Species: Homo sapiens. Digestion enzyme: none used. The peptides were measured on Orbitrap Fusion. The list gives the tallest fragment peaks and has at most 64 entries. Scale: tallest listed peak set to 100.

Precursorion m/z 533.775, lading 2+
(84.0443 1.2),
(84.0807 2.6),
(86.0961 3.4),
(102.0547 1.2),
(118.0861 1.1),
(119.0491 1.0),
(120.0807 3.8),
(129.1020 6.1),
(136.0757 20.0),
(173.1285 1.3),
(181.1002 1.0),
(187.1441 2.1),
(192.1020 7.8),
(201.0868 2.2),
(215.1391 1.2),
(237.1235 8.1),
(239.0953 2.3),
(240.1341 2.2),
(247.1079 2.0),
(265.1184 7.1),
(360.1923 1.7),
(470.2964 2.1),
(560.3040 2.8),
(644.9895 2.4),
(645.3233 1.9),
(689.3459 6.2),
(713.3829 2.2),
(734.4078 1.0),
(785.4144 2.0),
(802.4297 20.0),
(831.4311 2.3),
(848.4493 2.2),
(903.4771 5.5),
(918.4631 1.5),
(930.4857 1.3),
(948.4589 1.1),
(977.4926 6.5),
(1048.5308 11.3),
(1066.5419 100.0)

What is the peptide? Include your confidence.
YTLEKVNEA
Assignment confidence: 0.99
Runners-up: none in contention

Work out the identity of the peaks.
immonium E-H2O at 84.0443; immonium K-NH3 at 84.0807; immonium L/I at 86.0961; immonium E at 102.0547; immonium Y at 136.0757; y2-H2O at 201.0868; a2 at 237.1235; b2-H2O at 247.1079; b2 at 265.1184; b3-H2O at 360.1923; int LEKV at 470.2964; y5 at 560.3040; y6 at 689.3459; b6 at 734.4078; y7 at 802.4297; b7-NH3 at 831.4311; b7 at 848.4493; y8 at 903.4771; b8 at 977.4926; prec at 1066.5419